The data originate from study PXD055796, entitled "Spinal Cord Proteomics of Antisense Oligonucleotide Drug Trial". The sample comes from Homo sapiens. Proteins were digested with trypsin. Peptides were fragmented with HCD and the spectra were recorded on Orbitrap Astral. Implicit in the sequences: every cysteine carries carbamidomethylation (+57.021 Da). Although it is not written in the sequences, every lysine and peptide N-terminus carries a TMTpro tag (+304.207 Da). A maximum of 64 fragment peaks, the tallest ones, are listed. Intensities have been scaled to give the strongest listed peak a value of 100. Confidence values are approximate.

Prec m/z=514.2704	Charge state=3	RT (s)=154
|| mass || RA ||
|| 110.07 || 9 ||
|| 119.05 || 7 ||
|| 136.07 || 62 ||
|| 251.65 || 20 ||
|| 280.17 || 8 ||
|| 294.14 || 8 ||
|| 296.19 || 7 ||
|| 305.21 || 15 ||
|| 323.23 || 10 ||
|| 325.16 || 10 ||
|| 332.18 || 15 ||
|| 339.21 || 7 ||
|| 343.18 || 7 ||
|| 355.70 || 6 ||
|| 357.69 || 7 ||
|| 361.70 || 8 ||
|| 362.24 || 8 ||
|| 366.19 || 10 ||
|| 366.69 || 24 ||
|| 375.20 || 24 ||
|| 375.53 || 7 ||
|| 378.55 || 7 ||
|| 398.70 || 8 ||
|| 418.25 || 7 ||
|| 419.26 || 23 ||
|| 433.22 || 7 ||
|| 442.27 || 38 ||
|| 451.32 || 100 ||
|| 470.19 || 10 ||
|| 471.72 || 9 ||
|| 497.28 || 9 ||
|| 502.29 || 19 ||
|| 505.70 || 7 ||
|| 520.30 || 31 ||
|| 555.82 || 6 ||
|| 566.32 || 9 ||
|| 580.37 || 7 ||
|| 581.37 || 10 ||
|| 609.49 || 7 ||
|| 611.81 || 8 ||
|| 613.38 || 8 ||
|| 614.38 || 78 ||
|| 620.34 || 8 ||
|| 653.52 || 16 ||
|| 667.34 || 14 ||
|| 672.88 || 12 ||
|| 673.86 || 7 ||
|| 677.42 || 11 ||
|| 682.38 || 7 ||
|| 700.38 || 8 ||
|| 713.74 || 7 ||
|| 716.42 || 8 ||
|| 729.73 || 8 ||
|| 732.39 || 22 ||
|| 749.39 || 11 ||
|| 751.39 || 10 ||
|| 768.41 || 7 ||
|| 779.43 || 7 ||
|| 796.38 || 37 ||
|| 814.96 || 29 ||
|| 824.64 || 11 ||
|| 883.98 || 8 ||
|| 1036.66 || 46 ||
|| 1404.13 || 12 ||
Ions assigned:
451.32: y1
614.38: y2
419.26: b1
520.30: b2
667.34: b3
796.38: b4
502.29: b2-H2O
732.39: b4-CH4SO
136.07: immonium Y
305.21: intact tag
Best candidate: NTM(ox)EMYK
Confidence in the match: 99%
Could also be: none in contention
Chemical formula: C54[13C]14H111N11[15N]4O20S2 | Monoisotopic mass: 1539.7922 Da | Intensity explained: 40% | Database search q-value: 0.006 | Species: Homo sapiens | Order not shown by the fragments: none